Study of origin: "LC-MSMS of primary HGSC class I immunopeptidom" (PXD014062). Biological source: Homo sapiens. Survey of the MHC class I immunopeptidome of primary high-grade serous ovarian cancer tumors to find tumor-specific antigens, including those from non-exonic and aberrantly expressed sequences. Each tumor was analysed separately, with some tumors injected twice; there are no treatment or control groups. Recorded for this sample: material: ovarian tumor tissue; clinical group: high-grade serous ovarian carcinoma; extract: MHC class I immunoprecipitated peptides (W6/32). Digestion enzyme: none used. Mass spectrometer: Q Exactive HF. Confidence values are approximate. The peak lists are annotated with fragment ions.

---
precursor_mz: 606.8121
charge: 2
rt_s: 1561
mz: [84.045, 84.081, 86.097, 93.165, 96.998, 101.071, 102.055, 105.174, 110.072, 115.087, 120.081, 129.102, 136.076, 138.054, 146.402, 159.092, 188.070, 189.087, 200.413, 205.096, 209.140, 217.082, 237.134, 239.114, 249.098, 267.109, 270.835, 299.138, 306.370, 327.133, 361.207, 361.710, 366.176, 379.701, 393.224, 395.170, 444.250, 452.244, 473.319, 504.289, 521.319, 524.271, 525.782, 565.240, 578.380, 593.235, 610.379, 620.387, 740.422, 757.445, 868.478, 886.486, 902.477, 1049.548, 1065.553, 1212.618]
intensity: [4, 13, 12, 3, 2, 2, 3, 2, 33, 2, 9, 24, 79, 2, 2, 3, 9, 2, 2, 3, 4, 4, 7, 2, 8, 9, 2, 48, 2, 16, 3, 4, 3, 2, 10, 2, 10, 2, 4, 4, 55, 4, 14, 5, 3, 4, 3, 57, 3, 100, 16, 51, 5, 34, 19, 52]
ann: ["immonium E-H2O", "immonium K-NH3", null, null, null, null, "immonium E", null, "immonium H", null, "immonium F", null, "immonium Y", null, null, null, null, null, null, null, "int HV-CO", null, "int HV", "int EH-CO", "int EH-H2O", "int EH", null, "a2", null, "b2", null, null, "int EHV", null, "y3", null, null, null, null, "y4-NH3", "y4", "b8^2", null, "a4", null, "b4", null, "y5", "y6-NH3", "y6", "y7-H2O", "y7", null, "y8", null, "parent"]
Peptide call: YYEHVKARF
How sure: 0.99
Competing matches: none in contention
PTMs: none
Formula: C58H81N15O14
Calculated mass: 1211.6087 Da
Precursor mass error: +0.7 ppm
Share of listed intensity explained: 81%
Backbone bonds with an ion: 7 of 8
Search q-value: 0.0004
Protein: Melanophilin (MLPH, Q9BV36)
Species: Homo sapiens
Neutral mass: 1211.610 Da